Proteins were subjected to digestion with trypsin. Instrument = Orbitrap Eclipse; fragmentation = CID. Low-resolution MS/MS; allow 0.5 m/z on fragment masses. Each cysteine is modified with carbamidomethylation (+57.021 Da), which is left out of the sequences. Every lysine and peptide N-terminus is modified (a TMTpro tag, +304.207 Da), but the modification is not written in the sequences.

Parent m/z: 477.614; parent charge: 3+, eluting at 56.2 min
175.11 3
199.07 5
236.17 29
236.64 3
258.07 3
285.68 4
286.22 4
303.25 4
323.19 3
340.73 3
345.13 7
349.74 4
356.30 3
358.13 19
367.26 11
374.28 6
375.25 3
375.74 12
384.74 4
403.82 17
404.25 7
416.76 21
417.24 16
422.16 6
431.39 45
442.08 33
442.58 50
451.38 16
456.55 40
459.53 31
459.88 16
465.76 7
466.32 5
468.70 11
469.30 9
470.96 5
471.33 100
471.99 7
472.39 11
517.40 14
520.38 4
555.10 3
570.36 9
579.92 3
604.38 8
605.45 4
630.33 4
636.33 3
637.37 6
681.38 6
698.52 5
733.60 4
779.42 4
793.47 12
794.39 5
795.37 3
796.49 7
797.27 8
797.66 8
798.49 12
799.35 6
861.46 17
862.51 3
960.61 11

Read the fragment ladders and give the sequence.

With m/z 477.614 and charge 3+, the precursor has a neutral mass of 1429.820 Da.

The y ladder begins at 19.018 (water plus a proton) and is read from the C-terminus:
y1 175.11: +156.09 = R
y 303.25: +128.14 = a gap (could be Q, or A + G, in either order)
y 374.28: +71.03 = A
y 471.33: +97.05 = P
y 570.36: +99.03 = V
y 698.52: +128.16 = Q
From the last y ion up to MH+: 732.31 = a gap, left open

b fragments, read from the N-terminus, starting with one proton (1.007):
b2 517.40: +516.39 = a gap (could be D + P, or L/I + V, after taking off the terminal +304.21, in either order)
b3 604.38: +86.98 = S
b4 733.60: +129.22 = E
b5 861.46: +127.86 = Q
b6 960.61: +99.15 = V

What the steps support is <516.39>SEQVPA<128.14>R; they leave the rest open.

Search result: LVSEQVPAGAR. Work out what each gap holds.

516.39 = (tmtpro)-LV (calculated 516.360)
128.14 = GA (calculated 128.059)
The peptide's calculated mass is 1429.821 Da.

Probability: 99%
What each peak is: y5 = 471.33; b5²⁺ = 431.39; y5²⁺ = 236.17; b5 = 861.46; b2 = 517.40; b6 = 960.61; b4²⁺ = 367.26; y6 = 570.36; b3 = 604.38; y7-NH3 = 681.38; y4 = 374.28; y7 = 698.52; b3 M+1 = 605.45; y3 = 303.25; b4 = 733.60; y6²⁺ = 285.68; y7²⁺ = 349.74; b5 M+1 = 862.51; y1 = 175.11